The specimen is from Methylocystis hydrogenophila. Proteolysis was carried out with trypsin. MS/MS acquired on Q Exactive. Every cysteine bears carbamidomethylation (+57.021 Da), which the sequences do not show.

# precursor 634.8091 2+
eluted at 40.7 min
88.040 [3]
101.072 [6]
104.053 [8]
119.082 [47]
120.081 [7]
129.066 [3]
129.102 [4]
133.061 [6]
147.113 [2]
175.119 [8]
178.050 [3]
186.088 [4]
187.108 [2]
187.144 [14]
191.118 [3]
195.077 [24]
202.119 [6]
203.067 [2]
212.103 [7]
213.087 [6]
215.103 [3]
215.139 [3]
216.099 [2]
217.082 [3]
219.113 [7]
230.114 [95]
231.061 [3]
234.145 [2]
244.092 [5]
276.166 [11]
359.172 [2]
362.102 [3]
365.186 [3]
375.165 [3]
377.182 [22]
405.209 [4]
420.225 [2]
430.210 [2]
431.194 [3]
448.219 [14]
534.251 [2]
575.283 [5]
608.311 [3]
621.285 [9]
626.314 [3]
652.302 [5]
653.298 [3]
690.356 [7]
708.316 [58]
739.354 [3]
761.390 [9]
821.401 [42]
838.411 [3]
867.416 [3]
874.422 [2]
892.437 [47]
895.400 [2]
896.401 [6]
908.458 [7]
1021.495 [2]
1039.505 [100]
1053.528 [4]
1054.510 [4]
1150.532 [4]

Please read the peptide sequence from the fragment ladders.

Given a precursor m/z of 634.8091 and a charge of 2+, the neutral mass equals 1267.604 Da.

y ions read from the C-terminal end; the starting point is water plus a proton (19.018):
y1 175.119: +156.101 = R
y2 276.166: +101.047 = T
y3 405.209: +129.043 = E
y4 534.251: +129.042 = E
y5 621.285: +87.034 = S
y6 708.316: +87.031 = S
y7 821.401: +113.085 = L/I
y8 892.437: +71.036 = A
y9 1039.505: +147.068 = F
Remainder from the last y ion to MH+: 229.11 = a gap that fits Q + T (order open)

Take a proton (1.007) as the start and read the b series from the N-terminus:
b2 230.114: +229.107 = a gap that fits Q + T (order open)
b3 377.182: +147.068 = F
b4 448.219: +71.037 = A

Combined: (229.107 Da)FALSSEETR. These steps give only the mass of each gap. L = Leu or Ile.

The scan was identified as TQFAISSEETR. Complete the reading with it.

The gap of 229.107 is TQ, calculated 229.106.
The whole peptide comes to 1267.604 Da, against 1267.604 measured.

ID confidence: 0.99
Fragment assignments: 101.072 is Q immonium, 120.081 is F immonium, 175.119 is y1, 191.118 is FA-CO internal, 202.119 is a2, 212.103 is b2-H2O, 213.087 is b2-NH3, 217.082 is SE internal, 219.113 is FA internal, 230.114 is b2, 276.166 is y2, 359.172 is b3-H2O, 377.182 is b3, 405.209 is y3, 420.225 is a4, 430.210 is b4-H2O, 431.194 is b4-NH3, 448.219 is b4, 534.251 is y4, 575.283 is y10-H2O++, 621.285 is y5, 708.316 is y6, 821.401 is y7, 874.422 is y8-H2O, 892.437 is y8, 1021.495 is y9-H2O, 1039.505 is y9, 1150.532 is y10-NH3